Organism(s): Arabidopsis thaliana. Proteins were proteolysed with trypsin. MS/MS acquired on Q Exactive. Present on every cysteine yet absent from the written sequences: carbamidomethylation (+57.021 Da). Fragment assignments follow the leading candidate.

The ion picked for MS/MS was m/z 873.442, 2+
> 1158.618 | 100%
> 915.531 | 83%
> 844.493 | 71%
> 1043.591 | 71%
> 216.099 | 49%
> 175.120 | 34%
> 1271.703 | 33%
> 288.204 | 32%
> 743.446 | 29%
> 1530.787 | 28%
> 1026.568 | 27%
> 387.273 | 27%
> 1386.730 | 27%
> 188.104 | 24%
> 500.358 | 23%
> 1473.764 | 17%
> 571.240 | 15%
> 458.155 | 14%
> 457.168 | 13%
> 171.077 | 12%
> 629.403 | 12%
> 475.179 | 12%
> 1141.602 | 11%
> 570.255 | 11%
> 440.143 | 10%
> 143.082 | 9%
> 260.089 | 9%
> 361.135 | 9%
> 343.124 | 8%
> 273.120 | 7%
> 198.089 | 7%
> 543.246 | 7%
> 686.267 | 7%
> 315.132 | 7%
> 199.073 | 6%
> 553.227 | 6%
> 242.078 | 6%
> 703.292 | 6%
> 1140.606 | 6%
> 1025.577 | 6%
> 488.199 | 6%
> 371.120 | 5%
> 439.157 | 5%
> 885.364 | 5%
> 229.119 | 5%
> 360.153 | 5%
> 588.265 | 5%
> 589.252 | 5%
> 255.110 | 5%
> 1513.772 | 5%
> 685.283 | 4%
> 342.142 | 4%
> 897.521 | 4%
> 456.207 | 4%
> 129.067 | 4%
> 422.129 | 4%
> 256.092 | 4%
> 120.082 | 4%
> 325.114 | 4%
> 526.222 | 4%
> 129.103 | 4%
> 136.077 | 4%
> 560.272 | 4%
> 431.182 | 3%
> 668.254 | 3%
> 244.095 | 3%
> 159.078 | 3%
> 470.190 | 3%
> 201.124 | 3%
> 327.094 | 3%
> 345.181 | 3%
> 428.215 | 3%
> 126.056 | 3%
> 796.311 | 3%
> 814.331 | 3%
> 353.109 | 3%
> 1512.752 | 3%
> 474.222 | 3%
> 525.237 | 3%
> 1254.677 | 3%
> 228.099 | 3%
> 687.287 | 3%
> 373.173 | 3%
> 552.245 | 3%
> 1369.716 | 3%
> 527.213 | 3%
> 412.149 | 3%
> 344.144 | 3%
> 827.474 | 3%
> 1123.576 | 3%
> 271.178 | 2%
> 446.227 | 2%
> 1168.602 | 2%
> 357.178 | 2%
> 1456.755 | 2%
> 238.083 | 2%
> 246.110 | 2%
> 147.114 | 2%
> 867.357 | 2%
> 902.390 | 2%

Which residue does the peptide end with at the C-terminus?
R, that is, arginine.

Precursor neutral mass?
Taking the proton mass 1.00728 off the m/z and then multiplying by 2 gives 1744.869 Da.

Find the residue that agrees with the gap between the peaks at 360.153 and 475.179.
For a gap of 115.026, the match is aspartate (D), with residue mass 115.027.

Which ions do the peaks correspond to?
175.12 y1+; 288.20 y2+; 387.27 y3+; 500.36 y4+; 629.40 y5+; 743.45 y6+; 844.49 y7+; 915.53 y8+; 1043.59 y9+; 1158.62 y10+; 1271.70 y11+; 1386.73 y12+; 1473.76 y13+; 1530.79 y14+; 216.10 b2+; 273.12 b3+; 360.15 b4+; 475.18 b5+; 588.27 b6+; 703.29 b7+; 902.39 b9+; 271.18 y2-NH3+; 827.47 y7-NH3+; 897.52 y8-H2O+; 1025.58 y9-H2O+; 1026.57 y9-NH3+; 1140.61 y10-H2O+; 1254.68 y11-NH3+; 198.09 b2-H2O+; 199.07 b2-NH3+; 255.11 b3-H2O+; 256.09 b3-NH3+; 342.14 b4-H2O+; 343.12 b4-NH3+; 457.17 b5-H2O+; 458.16 b5-NH3+; 570.26 b6-H2O+; 571.24 b6-NH3+; 685.28 b7-H2O+; 686.27 b7-NH3+; 814.33 b8-NH3+; 885.36 b9-NH3+; 188.10 a2+; 560.27 a6+; 159.08 int TG; 201.12 int DL-CO; 228.10 int TGS-H2O; 229.12 int DL; 242.08 int GSD-H2O; 244.10 int DQ; 246.11 int TGS; 260.09 int GSD; 315.13 int DQA; 357.18 int LDQ; 361.14 int TGSD; 373.17 int GSDL; 428.22 int LDQA; 431.18 int SDLD

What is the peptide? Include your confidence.
NTGSDLDQATNELVIR (prob. 99%)

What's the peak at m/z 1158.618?
The peak at m/z 1158.618 is y10+: the last 10 residues (DQATNELVIR), charge 1+.

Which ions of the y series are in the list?
y1, y2, y3, y4, y5, y6, y7, y8, y9, y10, y11, y12, y13 and y14.